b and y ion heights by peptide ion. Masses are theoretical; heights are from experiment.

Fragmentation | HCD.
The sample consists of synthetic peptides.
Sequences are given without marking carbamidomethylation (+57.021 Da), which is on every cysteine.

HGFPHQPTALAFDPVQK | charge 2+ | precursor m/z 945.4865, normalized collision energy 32
mz = 147.113 abundance = 0.04 assignment = y1 / mz = 195.088 abundance = 0.19 assignment = b2 / mz = 275.171 abundance = 0.29 assignment = y2 / mz = 342.156 abundance = 0.30 assignment = b3 / mz = 374.240 abundance = 0.06 assignment = y3 / mz = 439.209 abundance = 0.03 assignment = b4 / mz = 451.717 abundance = 0.02 assignment = b8++ / mz = 471.293 abundance = 1.00 assignment = y4 / mz = 487.236 abundance = 0.07 assignment = b9++ / mz = 543.778 abundance = 0.10 assignment = b10++
mz = 576.268 abundance = 0.12 assignment = b5 / mz = 579.296 abundance = 0.11 assignment = b11++ / mz = 586.320 abundance = 0.10 assignment = y5 / mz = 652.830 abundance = 0.03 assignment = b12++ / mz = 704.326 abundance = 0.44 assignment = b6 / mz = 710.344 abundance = 0.23 assignment = b13++ / mz = 726.386 abundance = 0.03 assignment = y13++ / mz = 733.388 abundance = 0.05 assignment = y6 / mz = 758.870 abundance = 0.06 assignment = b14++ / mz = 774.912 abundance = 0.05 assignment = y14++
mz = 804.425 abundance = 0.07 assignment = y7 / mz = 808.404 abundance = 0.03 assignment = b15++ / mz = 848.446 abundance = 0.03 assignment = y15++ / mz = 872.434 abundance = 0.01 assignment = b16++ / mz = 876.957 abundance = 0.02 assignment = y16++ / mz = 902.427 abundance = 0.01 assignment = b8 / mz = 917.509 abundance = 0.04 assignment = y8 / mz = 973.464 abundance = 0.06 assignment = b9 / mz = 988.546 abundance = 0.02 assignment = y9 / mz = 1086.548 abundance = 0.06 assignment = b10
mz = 1157.585 abundance = 0.08 assignment = b11 / mz = 1186.647 abundance = 0.31 assignment = y11 / mz = 1304.653 abundance = 0.04 assignment = b12 / mz = 1314.705 abundance = 0.03 assignment = y12 / mz = 1419.680 abundance = 0.32 assignment = b13 / mz = 1451.764 abundance = 0.02 assignment = y13 / mz = 1516.733 abundance = 0.01 assignment = b14 / mz = 1548.817 abundance = 0.09 assignment = y14 / mz = 1615.802 abundance = 0.05 assignment = b15

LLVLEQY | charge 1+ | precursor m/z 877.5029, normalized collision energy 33
mz = 182.081 abundance = 0.15 assignment = y1 / mz = 227.175 abundance = 1.00 assignment = b2 / mz = 310.140 abundance = 0.19 assignment = y2 / mz = 326.244 abundance = 0.88 assignment = b3 / mz = 439.182 abundance = 0.05 assignment = y3 / mz = 439.328 abundance = 0.11 assignment = b4 / mz = 552.266 abundance = 0.04 assignment = y4 / mz = 568.370 abundance = 0.12 assignment = b5 / mz = 696.429 abundance = 0.04 assignment = b6

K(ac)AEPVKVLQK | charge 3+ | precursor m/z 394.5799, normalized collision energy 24
mz = 147.113 abundance = 0.23 assignment = y1 / mz = 242.150 abundance = 0.46 assignment = b2 / mz = 244.166 abundance = 0.11 assignment = y4++ / mz = 275.171 abundance = 0.12 assignment = y2 / mz = 308.213 abundance = 0.22 assignment = y5++ / mz = 357.747 abundance = 0.02 assignment = y6++ / mz = 371.193 abundance = 0.56 assignment = b3 / mz = 388.255 abundance = 0.32 assignment = y3 / mz = 397.742 abundance = 0.15 assignment = b7++ / mz = 406.274 abundance = 1.00 assignment = y7++
mz = 454.284 abundance = 0.08 assignment = b8++ / mz = 468.245 abundance = 0.24 assignment = b4 / mz = 470.795 abundance = 0.14 assignment = y8++ / mz = 487.324 abundance = 0.57 assignment = y4 / mz = 506.314 abundance = 0.55 assignment = y9++ / mz = 518.313 abundance = 0.02 assignment = b9++ / mz = 567.314 abundance = 0.33 assignment = b5 / mz = 615.419 abundance = 0.38 assignment = y5 / mz = 695.409 abundance = 0.07 assignment = b6 / mz = 714.487 abundance = 0.03 assignment = y6
mz = 794.477 abundance = 0.14 assignment = b7 / mz = 811.540 abundance = 0.17 assignment = y7 / mz = 907.561 abundance = 0.07 assignment = b8

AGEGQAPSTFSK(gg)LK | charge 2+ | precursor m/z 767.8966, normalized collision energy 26
mz = 129.066 abundance = 0.02 assignment = b2 / mz = 147.113 abundance = 0.03 assignment = y1 / mz = 258.108 abundance = 0.04 assignment = b3 / mz = 260.197 abundance = 0.02 assignment = y2 / mz = 315.130 abundance = 0.05 assignment = b4 / mz = 443.188 abundance = 0.08 assignment = b5 / mz = 502.335 abundance = 0.02 assignment = y3 / mz = 511.287 abundance = 0.04 assignment = y8++ / mz = 514.226 abundance = 0.16 assignment = b6 / mz = 546.806 abundance = 0.03 assignment = y9++
mz = 589.367 abundance = 0.05 assignment = y4 / mz = 639.346 abundance = 0.06 assignment = y11++ / mz = 703.867 abundance = 0.02 assignment = y12++ / mz = 732.378 abundance = 0.04 assignment = y13++ / mz = 736.435 abundance = 0.05 assignment = y5 / mz = 837.483 abundance = 0.03 assignment = y6 / mz = 924.515 abundance = 0.04 assignment = y7 / mz = 1021.568 abundance = 1.00 assignment = y8 / mz = 1033.458 abundance = 0.02 assignment = b11 / mz = 1092.605 abundance = 0.31 assignment = y9
mz = 1220.663 abundance = 0.02 assignment = y10 / mz = 1275.596 abundance = 0.02 assignment = b12 / mz = 1277.685 abundance = 0.03 assignment = y11

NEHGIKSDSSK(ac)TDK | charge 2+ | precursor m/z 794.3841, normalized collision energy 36
mz = 147.113 abundance = 0.22 assignment = y1 / mz = 262.140 abundance = 0.54 assignment = y2 / mz = 363.187 abundance = 0.49 assignment = y3 / mz = 381.152 abundance = 0.64 assignment = b3 / mz = 438.173 abundance = 0.73 assignment = b4 / mz = 533.293 abundance = 0.23 assignment = y4 / mz = 551.257 abundance = 0.53 assignment = b5 / mz = 672.841 abundance = 1.00 assignment = y12++ / mz = 707.357 abundance = 0.48 assignment = y6 / mz = 822.384 abundance = 0.25 assignment = y7
mz = 909.416 abundance = 0.65 assignment = y8 / mz = 1037.511 abundance = 0.83 assignment = y9 / mz = 1207.616 abundance = 0.99 assignment = y11